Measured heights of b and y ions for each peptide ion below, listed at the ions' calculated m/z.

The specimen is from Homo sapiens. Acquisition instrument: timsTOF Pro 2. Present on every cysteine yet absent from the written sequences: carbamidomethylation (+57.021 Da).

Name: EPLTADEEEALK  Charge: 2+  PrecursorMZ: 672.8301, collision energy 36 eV
[
(227.103,65%) = b2
(260.197,58%) = y2
(331.234,34%) = y3
(441.234,52%) = b4
(460.277,57%) = y4
(589.319,42%) = y5
(718.362,73%) = y6
(756.341,27%) = b7
(833.389,75%) = y7
(904.426,100%) = y8
(1005.474,52%) = y9
(1118.558,58%) = y10
(1215.610,32%) = y11
]

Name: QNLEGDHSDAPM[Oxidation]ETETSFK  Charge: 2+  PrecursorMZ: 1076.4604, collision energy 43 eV
[
(485.235,83%) = b4
(542.257,76%) = b5
(712.351,70%) = y6
(841.394,20%) = y7
(1067.439,100%) = b10
(1271.546,41%) = y11
]

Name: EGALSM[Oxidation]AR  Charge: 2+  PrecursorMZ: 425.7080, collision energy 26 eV
[
(258.108,13%) = b3
(393.191,26%) = y3
(480.223,100%) = y4
(593.308,40%) = y5
(664.345,22%) = y6
(721.366,12%) = y7
]